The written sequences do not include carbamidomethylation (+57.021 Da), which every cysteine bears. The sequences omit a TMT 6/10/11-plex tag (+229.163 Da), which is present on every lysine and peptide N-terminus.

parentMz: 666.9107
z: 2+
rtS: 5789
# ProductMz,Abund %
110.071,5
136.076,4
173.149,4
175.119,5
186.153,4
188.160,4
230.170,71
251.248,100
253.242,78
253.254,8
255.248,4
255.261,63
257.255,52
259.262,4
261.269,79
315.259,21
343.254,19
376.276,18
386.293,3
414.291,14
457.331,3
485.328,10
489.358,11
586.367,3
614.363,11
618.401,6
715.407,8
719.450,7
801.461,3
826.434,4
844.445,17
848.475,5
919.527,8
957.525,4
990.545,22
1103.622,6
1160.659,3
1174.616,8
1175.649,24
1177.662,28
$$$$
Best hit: IAAETEIK, 0.99
Chemical formula: C54[13C]8H107N11[15N]2O18
Mass error: +0.2 ppm
Cleavages seen: 7 of 7
From protein: Dynein heavy chain, axonemal (MGAL_10B085544, A0A8B6FT09)
Position in protein: 3810-3817
Observed mass: 1331.807 Da
Peak assignments: 230.17 is tag ion; 315.26 is a1; 343.25 is b1; 376.28 is y1; 414.29 is b2; 489.36 is y2; 614.36 is b4; 485.33 is b3; 919.53 is y6; 715.41 is b5; 719.45 is y4; 618.40 is y3; 386.29 is a2; 457.33 is a3

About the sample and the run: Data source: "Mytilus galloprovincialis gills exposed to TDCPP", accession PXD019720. Biological source: Mytilus galloprovincialis. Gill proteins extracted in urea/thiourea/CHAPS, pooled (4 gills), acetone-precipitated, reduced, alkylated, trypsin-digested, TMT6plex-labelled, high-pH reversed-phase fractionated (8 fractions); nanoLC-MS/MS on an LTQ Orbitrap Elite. Recorded for this sample: run type: fraction series; material: gills; mixed conditions: control, solvent control (acetone) and TDCPP 10 µg/L at 7 and 28 days; extract: high pH reversed-phase peptide fraction; fraction: fraction 3. The protease here was trypsin. Spectrometer: LTQ Orbitrap Elite.